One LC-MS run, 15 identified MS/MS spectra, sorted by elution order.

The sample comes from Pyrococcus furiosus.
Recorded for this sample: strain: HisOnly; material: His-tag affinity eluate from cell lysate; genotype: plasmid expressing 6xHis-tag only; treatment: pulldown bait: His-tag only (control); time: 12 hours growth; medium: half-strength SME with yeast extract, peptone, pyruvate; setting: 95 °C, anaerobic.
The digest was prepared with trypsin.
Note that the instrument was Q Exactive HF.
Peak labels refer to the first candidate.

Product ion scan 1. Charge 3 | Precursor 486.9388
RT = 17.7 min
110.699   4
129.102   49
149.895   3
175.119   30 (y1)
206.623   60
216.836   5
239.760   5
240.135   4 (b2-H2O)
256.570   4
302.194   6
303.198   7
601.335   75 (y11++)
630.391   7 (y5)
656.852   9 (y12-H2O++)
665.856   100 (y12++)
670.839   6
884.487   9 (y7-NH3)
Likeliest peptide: KEGGSVRDTQLIR, probability 90%
Elemental formula: C60H107N21O21 | Backbone bonds with an ion: 4 of 12 | Protein: Thermosome subunit (PFDSM3638_09940, A0A5C0XS07) | Location: 205-217 | Taxon: Pyrococcus furiosus | Residues whose order the peaks leave open: G3-D8, T9-I12

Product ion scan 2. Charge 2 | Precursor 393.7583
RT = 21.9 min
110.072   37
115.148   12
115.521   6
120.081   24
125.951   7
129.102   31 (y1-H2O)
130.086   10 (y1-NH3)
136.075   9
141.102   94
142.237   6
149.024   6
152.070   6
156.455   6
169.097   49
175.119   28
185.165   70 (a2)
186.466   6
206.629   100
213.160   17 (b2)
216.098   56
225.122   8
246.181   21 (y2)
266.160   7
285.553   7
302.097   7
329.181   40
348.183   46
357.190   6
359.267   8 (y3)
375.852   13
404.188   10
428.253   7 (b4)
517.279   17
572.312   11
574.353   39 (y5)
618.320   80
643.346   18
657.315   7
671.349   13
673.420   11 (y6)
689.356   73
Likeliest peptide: LVSQIVK, probability 90%
Elemental formula: C36H67N9O10 | Backbone bonds with an ion: 4 of 6 | Protein: Glutamyl-tRNA(Gln) amidotransferase subunit E (gatE, Q8U0W9) | Location: 614-620 | Taxon: Pyrococcus furiosus | Residues whose order the peaks leave open: S3-Q4, V6-K7

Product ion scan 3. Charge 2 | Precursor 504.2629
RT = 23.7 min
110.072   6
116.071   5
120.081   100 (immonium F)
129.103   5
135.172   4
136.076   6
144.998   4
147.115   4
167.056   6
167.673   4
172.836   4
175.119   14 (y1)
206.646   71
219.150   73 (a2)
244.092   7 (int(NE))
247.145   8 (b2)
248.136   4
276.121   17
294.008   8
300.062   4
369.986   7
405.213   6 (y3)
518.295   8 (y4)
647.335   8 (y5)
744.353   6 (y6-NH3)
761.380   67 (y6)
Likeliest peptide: FVNELETR, probability 99%
Elemental formula: C44H70N12O15 | Backbone bonds with an ion: 5 of 7 | Protein: L-aspartate oxidase (nadB, Q8TZL4) | Location: 241-248 | Taxon: Pyrococcus furiosus | Residues whose order the peaks leave open: F1-V2, E6-T7

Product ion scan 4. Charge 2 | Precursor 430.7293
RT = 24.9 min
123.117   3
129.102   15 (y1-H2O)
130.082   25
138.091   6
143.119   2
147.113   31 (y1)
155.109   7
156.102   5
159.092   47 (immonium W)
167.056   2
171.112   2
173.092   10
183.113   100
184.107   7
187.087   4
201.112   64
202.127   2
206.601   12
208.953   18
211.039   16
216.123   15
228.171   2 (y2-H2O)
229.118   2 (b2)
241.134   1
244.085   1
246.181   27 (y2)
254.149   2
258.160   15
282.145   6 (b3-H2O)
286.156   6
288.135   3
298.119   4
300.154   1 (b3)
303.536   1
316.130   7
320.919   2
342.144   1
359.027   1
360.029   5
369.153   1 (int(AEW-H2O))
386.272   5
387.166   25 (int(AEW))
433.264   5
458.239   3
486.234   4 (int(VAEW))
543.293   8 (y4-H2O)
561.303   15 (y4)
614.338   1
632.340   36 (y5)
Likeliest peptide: EVAEWVK, probability 90%
Elemental formula: C40H61N9O12 | Backbone bonds with an ion: 4 of 6 | Protein: 3-hydroxy-3-methylglutaryl coenzyme A reductase (PF1848, Q8TZX7) | Location: 146-152 | Taxon: Pyrococcus furiosus | Residues whose order the peaks leave open: E1-V2, E4-W5

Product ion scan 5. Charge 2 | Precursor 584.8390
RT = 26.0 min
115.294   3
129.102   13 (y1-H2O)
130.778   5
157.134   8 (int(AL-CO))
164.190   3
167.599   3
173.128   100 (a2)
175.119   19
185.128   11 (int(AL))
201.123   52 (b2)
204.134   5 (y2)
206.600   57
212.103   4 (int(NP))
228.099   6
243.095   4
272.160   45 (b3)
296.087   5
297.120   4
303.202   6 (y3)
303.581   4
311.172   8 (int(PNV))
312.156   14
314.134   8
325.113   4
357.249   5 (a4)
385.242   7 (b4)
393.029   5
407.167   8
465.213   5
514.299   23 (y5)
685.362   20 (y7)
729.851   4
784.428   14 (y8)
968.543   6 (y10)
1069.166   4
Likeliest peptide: TVALVGNPNVGK, probability 99%
Elemental formula: C51H89N15O16 | Backbone bonds with an ion: 7 of 11 | Protein: Ferrous iron transport protein B (feoB, A0A5C0XUT0) | Location: 4-15 | Taxon: Pyrococcus furiosus | Residues whose order the peaks leave open: T1-V2, G6-N7, P8-N9, G11-K12

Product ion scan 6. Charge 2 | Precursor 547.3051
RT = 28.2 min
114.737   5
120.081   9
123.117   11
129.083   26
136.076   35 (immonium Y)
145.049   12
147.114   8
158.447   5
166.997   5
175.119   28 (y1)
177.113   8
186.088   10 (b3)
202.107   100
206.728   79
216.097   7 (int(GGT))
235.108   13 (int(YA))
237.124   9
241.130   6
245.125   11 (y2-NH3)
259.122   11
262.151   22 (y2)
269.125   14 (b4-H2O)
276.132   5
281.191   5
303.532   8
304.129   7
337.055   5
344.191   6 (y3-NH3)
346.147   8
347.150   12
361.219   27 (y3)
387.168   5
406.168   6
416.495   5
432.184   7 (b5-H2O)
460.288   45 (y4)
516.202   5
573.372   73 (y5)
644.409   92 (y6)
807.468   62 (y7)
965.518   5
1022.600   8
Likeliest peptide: AGGTYALVVSR, probability 99%
Elemental formula: C48H80N14O15 | Backbone bonds with an ion: 8 of 10 | Protein: Large ribosomal subunit protein uL2 (rpl2, Q8U001) | Location: 124-134 | Taxon: Pyrococcus furiosus | Residues whose order the peaks leave open: A1-G3

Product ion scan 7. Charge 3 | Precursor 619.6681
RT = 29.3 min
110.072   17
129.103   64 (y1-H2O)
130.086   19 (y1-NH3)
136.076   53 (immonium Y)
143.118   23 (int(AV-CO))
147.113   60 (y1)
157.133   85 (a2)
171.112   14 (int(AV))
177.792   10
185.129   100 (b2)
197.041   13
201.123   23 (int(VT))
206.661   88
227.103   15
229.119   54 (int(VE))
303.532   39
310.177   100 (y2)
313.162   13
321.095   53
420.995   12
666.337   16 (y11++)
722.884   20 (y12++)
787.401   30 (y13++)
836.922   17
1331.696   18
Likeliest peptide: LAVEINNPRPNVTEYK, probability 90%
Elemental formula: C82H133N23O26 | Backbone bonds with an ion: 6 of 15 | Protein: Adenosylhomocysteinase (ahcY, P50251) | Location: 311-326 | Taxon: Pyrococcus furiosus | Residues whose order the peaks leave open: L1-A2, N6-E14

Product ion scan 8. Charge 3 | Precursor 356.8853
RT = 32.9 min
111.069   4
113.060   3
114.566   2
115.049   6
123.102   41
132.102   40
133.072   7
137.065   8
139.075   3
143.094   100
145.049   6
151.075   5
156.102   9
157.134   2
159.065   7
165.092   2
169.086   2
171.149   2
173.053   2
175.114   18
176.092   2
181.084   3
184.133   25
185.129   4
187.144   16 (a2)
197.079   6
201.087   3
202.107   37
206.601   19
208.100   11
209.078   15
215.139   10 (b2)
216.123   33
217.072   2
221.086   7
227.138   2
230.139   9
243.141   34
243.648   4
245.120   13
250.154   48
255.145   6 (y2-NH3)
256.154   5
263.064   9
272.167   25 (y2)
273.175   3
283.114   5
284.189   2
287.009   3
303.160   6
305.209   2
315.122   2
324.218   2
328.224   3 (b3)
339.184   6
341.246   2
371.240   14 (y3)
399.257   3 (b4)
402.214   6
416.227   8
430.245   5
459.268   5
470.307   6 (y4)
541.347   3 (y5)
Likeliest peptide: TIIAEAVVPR, probability 90%
Elemental formula: C48H85N13O14 | Backbone bonds with an ion: 7 of 9 | Protein: 3-hydroxy-3-methylglutaryl coenzyme A reductase (PF1848, Q8TZX7) | Location: 246-255 | Taxon: Pyrococcus furiosus | Residues whose order the peaks leave open: T1-I2, P9-R10

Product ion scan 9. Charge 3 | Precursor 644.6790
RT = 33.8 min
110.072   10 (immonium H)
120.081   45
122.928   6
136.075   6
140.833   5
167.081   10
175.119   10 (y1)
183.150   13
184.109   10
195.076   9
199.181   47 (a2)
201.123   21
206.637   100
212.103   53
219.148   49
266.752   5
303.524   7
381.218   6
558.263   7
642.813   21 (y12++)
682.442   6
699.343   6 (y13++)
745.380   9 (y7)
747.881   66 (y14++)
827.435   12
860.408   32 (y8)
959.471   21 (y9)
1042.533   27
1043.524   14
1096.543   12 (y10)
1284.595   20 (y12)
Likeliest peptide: IIPNPISTHVDEGAEIAR, probability 90%
Elemental formula: C84H138N24O28 | Backbone bonds with an ion: 8 of 17 | Protein: Alcohol dehydrogenase (PF0075, E7FHL9) | Location: 70-87 | Taxon: Pyrococcus furiosus | Residues whose order the peaks leave open: I1-N4, S7-T8, E12-A17

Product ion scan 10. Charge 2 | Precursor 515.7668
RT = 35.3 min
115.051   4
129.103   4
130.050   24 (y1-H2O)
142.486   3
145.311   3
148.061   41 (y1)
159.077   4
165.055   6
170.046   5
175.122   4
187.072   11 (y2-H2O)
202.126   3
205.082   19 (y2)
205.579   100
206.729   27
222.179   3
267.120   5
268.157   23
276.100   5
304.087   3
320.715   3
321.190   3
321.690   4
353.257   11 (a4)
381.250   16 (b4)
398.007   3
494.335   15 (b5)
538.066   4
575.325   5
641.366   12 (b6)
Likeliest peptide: LPGLLM[+15.9949]QGGE, probability 99%
Elemental formula: C44H75N11O15S | Backbone bonds with an ion: 5 of 9 | Protein: Ferritin homolog (PF0742, Q8U2T8) | Location: 165-174 | Taxon: Pyrococcus furiosus | Residues whose order the peaks leave open: L1-L4, Q7-G8

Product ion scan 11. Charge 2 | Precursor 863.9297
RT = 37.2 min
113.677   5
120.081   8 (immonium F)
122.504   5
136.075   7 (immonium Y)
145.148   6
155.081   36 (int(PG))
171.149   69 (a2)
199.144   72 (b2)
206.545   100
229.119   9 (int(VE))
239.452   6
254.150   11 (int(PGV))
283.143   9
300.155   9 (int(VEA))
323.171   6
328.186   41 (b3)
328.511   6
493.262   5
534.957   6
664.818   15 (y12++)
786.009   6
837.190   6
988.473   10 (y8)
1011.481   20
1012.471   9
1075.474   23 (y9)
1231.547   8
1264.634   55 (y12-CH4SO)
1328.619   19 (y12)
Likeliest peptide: VVEAPGVSGYEFM[+15.9949]GIR, probability 90%
Elemental formula: C77H119N19O24S | Backbone bonds with an ion: 5 of 15 | Protein: Peptidase M42 (PFDSM3638_07795, A0A5C0XWJ6) | Location: 10-25 | Taxon: Pyrococcus furiosus | Residues whose order the peaks leave open: P5-V7, G9-R16

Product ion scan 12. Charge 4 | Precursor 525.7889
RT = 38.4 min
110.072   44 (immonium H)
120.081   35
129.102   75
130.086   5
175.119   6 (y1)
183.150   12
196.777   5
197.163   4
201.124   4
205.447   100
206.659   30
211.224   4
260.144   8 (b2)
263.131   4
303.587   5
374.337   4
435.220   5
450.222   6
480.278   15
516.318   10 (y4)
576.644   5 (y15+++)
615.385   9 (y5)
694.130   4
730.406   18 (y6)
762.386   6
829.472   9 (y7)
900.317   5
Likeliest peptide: MKLPLGHDLEHVDVELVR, probability 90%
Elemental formula: C93H154N26O27S | Backbone bonds with an ion: 7 of 17 | Protein: Toprim domain-containing protein (PF1867, Q8TZW0) | Location: 89-106 | Taxon: Pyrococcus furiosus | Residues whose order the peaks leave open: M1-K2, P4-H11, E15-V17

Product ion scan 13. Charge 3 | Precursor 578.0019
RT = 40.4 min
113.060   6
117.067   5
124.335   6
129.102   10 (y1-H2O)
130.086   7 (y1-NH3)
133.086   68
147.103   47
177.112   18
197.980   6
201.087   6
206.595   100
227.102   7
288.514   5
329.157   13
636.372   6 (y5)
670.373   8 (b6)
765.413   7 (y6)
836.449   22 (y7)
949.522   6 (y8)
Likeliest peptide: LKTTPELIAEVNYLK, probability 90%
Elemental formula: C80H134N18O24 | Backbone bonds with an ion: 5 of 14 | Protein: 3-hydroxy-3-methylglutaryl coenzyme A reductase (PF1848, Q8TZX7) | Location: 262-276 | Taxon: Pyrococcus furiosus | Residues whose order the peaks leave open: L1-E6, V11-K15

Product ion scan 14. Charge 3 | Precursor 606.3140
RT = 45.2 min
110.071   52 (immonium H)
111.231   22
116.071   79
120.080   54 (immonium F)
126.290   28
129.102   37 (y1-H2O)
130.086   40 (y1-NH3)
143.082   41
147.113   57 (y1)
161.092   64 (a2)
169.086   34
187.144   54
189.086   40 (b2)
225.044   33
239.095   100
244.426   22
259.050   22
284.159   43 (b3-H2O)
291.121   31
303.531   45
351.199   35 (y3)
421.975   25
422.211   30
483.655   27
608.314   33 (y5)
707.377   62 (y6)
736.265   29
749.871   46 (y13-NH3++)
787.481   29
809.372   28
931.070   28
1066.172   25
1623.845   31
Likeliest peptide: STIQDISDHIVWAGFK, probability 90%
Elemental formula: C83H125N21O25 | Backbone bonds with an ion: 5 of 15 | Protein: TBP-interacting protein (PF0607, Q8U365) | Location: 93-108 | Taxon: Pyrococcus furiosus | Residues whose order the peaks leave open: S1-T2, I3-I10, W12-A13, G14-F15

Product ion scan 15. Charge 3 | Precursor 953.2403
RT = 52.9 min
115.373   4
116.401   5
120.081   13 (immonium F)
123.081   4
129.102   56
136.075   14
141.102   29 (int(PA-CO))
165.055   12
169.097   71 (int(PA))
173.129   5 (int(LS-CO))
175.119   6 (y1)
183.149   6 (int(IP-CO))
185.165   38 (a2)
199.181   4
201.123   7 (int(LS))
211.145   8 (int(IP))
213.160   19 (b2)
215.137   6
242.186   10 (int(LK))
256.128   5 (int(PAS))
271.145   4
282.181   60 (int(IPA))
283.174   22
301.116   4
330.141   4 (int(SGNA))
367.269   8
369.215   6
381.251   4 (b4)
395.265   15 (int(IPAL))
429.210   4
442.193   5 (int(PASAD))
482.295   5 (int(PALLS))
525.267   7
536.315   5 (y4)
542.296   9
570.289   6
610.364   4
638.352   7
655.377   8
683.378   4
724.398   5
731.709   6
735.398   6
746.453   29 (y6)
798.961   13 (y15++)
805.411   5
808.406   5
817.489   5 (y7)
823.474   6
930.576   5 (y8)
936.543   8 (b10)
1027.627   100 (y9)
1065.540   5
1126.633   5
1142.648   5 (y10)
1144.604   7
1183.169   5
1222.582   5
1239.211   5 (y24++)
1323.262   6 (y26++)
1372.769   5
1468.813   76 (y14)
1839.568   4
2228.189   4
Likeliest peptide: VIPALLSGNAVLLKPASADPLAPILFTR, probability 90%
Elemental formula: C134H225N33O35 | Backbone bonds with an ion: 12 of 27 | Protein: NADP-dependent glyceraldehyde-3-phosphate dehydrogenase (PFDSM3638_03760, A0A5C0XP32) | Location: 183-210 | Taxon: Pyrococcus furiosus | Residues whose order the peaks leave open: V1-I2, P3-A4, L5-A10, V11-L13, P15-A18, P23-I24, L25-T27